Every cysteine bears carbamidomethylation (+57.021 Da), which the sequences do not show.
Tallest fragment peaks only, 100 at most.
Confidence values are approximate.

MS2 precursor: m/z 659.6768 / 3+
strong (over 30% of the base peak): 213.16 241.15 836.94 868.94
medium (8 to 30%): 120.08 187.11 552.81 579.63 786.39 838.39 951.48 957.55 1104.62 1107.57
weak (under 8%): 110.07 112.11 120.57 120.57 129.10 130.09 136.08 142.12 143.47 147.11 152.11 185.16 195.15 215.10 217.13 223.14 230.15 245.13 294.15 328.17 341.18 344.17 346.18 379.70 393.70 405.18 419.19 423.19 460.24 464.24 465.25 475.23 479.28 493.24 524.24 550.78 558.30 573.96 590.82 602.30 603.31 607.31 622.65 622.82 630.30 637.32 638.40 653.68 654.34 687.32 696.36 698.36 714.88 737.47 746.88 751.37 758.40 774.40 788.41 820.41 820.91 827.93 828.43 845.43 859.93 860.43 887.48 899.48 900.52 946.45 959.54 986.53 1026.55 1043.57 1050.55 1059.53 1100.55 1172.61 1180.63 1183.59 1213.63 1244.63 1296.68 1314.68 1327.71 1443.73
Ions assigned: y_1+ +K at 147.11 | y_2+ +M[Oxidation] at 294.15 | y_3+ +E at 423.19 | y_4+ +T at 524.24 | y_5+ +I at 637.32 | y_6+ +N at 751.37 | y_7+ +S at 838.39 | y_8+ +I at 951.48 | y_9+ +V at 1050.55 | y_10+ +G at 1107.57 | y_11+ +H at 1244.63 | y_11++ at 622.82 | y_12++ +F at 696.36 | y_13++ +T at 746.88 | y_14++ +F at 820.41 | y_15++ +P at 868.94 | y_15+++ at 579.63 | b_2+ +[Delta:H(2)C(2)]-IT at 241.15 | b_8++ at 464.24 | b_9+ +V at 1026.55 | y_1-H2O+ at 129.10 | y_1-NH3+ at 130.09 | y_2-CH4SO+ at 230.15 | y_3-H2O+ at 405.18 | y_4-CH4SO+ at 460.24 | y_7-CH4SO+ at 774.40 | y_8-CH4SO+ at 887.48 | y_10-CH4SO+ at 1043.57 | y_11-CH4SO+ at 1180.63 | y_11-CH4SO++ at 590.82 | y_12-CH4SO+ at 1327.71 | y_13-CH4SO++ at 714.88 | y_14-CH4SO++ at 788.41 | y_15-CH4SO++ at 836.94 | y_15-H2O++ at 859.93 | b_2-H2O+ at 223.14 | a_1+ at 112.11 | a_2+ at 213.16 | precursor-H2O+++ at 653.68 | int PF-CO at 217.13 | int PF at 245.13 | int TPF-H2O at 328.17 | int TPF at 346.18 | int PFTF at 493.24 | int PFTFH at 630.30 | int PFTFHG at 687.32 | H immonium at 110.07 | F immonium at 120.08 | y_14++ isotope at 820.91 | y_15-H2O++ isotope at 860.43
Leading candidate: [Delta:H(2)C(2)]-ITPFTFHGVISNITEM[Oxidation]K, probability 0.85
Calculated monoisotopic mass: 1976.0077 Da
Error: +0.4 ppm
Explained intensity: 70%
Bonds covered: 15 of 16
Taxon: Caenorhabditis elegans
Observed mass: 1976.009 Da

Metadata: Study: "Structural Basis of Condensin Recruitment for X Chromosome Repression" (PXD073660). The sample was prepared from Caenorhabditis elegans. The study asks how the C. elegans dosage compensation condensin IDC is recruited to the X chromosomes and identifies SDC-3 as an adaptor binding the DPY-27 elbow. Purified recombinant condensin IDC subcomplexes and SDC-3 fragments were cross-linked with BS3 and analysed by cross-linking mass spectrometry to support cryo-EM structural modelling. Conditions of this sample: treatment: BS3 cross-linking; dose: 0.5 mM BS3; extract: in-gel trypsin digest of cross-linked bands. Protease used: trypsin. For these measurements the instrument was Orbitrap Ascend.